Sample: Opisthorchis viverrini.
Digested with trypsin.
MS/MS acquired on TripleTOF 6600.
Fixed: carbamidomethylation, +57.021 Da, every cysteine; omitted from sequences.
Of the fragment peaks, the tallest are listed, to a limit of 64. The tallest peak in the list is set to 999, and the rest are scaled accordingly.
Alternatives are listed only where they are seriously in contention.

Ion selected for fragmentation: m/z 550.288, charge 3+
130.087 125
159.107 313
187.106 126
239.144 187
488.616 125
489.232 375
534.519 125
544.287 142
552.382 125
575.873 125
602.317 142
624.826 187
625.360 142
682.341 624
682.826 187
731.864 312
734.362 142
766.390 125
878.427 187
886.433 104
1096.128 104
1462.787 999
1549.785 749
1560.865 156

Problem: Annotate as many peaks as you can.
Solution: {"1549.79": "y13", "682.34": "y11²⁺", "489.23": "y4", "731.86": "y12²⁺", "624.83": "y10²⁺", "878.43": "y7", "544.29": "parent-H2O³⁺", "602.32": "y5", "187.11": "b2", "766.39": "y13-H2O²⁺"}

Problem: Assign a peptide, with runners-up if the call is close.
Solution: VSVDELKEFLEQGR 99%

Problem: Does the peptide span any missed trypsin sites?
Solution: 1 missed, following K7.

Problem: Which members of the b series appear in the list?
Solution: b2.